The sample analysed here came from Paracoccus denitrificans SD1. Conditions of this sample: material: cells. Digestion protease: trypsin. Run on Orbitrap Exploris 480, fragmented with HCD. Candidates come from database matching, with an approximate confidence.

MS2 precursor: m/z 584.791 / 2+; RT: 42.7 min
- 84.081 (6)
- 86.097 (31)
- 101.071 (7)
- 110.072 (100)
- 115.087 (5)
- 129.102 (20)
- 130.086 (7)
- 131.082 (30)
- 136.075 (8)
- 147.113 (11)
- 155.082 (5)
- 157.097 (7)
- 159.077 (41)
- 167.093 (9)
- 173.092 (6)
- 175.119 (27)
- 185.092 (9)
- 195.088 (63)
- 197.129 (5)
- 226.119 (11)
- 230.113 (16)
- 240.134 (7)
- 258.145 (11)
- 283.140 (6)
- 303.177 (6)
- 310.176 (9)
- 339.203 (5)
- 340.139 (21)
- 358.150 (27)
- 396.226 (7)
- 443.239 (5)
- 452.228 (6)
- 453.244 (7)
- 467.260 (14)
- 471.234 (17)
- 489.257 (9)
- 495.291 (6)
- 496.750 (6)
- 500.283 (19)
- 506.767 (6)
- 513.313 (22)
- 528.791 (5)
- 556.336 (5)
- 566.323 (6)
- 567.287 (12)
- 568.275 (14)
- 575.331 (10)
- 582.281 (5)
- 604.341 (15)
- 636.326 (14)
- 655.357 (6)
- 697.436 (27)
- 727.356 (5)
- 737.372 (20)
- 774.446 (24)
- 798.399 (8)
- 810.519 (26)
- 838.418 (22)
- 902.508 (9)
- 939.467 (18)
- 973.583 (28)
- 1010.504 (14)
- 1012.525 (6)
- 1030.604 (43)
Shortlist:
  SAATTTFWQR [99%]
Molecular formula: C52H77N15O16
Theoretical neutral mass: 1167.5673 Da
Explained intensity: 23%
Bond coverage: 8 of 9
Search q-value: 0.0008
Protein match: Elongation factor G (fusA, A1B023)
Location: 65-74
Taxon: Paracoccus denitrificans
Peptide ends: one end was not made by the enzyme
Order not fixed by the main ion series: S1-A2
Assignments: 101.071: immonium Q, 131.082: a2, 159.077: b2, 175.119: y1, 230.113: b3, 303.177: y2, 489.257: y3, 496.750: y8-H2O++, 636.326: y4, 737.372: y5, 838.418: y6, 939.467: y7, 1010.504: y8